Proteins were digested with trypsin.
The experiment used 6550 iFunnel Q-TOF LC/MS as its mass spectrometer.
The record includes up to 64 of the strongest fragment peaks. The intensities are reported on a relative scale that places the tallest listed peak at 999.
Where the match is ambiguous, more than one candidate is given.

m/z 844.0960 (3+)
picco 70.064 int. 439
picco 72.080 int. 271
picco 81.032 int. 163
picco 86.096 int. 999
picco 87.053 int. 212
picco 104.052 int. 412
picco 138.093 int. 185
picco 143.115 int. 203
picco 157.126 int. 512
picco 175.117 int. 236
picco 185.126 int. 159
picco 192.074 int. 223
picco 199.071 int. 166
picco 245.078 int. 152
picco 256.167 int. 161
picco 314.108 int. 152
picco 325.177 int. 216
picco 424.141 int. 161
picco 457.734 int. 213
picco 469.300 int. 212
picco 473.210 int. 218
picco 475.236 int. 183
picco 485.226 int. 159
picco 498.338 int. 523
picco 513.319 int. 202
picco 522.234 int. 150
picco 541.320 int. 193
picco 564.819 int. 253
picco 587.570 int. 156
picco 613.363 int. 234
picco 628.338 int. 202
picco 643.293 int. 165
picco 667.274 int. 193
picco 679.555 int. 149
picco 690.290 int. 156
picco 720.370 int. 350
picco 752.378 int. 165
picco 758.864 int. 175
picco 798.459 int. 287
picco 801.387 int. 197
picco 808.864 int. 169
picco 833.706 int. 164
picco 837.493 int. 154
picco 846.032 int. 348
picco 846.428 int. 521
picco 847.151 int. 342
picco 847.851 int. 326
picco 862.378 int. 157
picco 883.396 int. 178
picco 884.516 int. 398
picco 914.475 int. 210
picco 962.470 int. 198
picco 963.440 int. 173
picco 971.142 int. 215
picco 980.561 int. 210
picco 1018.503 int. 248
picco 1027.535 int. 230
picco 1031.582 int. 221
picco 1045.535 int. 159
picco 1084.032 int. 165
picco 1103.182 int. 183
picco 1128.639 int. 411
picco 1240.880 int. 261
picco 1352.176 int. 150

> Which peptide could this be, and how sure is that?
ALAMDADILLMDEPFSALDPLIR
Estimated confidence: very high, 99%

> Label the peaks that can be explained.
175.117 y1
498.338 y4
613.363 y5
884.516 y8
1031.582 y9
1128.639 y10
564.819 y10 2+
752.378 y13 2+
185.126 b2
256.167 b3
801.387 b8
914.475 b9
1027.535 b10
70.064 immonium P
86.096 immonium L/I
104.052 immonium M

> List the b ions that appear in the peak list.
b2, b3, b8, b9 and b10.

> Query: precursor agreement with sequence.
The m/z calculates to 844.1026, so the error is -7.8 ppm.

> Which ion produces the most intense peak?
m/z 86.096 corresponds to immonium L/I, i.e. the immonium ion of leucine or isoleucine.

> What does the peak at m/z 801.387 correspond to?
Ion: b8. m/z: 801.387. Corresponds to the first 8 residues (ALAMDADI), charge 1+.